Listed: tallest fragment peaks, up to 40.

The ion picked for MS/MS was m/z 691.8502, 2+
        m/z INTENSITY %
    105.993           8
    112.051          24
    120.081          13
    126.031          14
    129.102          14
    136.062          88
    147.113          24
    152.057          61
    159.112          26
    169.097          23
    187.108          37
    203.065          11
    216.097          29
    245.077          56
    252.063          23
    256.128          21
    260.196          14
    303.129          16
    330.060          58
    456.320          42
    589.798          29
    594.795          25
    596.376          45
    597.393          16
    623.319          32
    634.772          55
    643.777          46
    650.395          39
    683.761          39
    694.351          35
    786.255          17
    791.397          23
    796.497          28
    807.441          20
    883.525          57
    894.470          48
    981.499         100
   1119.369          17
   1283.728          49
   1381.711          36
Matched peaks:
ion	m/z
y1-H2O	129.10
y1	147.11
a2	159.11
b2-H2O	169.10
b2	187.11
int(SQ)	216.10
b3-H2O	256.13
y2	260.20
int(SSQ)	303.13
y4	456.32
y11-H2O++	589.80
y6-H3PO4	596.38
y5	623.32
y6	694.35
y8-H3PO4	796.50
y7	807.44
y9-H3PO4	883.53
y8	894.47
y9	981.50
Candidate: VSSQSSLAS[Phospho]PVLK, probability 99%
Modified residues: phosphorylation on S9
Elemental formula: C56H100N15O23P
Matched intensity: 47%
Bonds covered: 9 of 12

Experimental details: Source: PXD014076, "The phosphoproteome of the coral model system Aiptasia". Sample: Exaiptasia diaphana. The sample: material: whole anemones; extract: TiO2 phosphopeptide enrichment after high pH fractionation. Digestion protease: trypsin. Charge deconvolution was applied to those fragments whose charge was readable.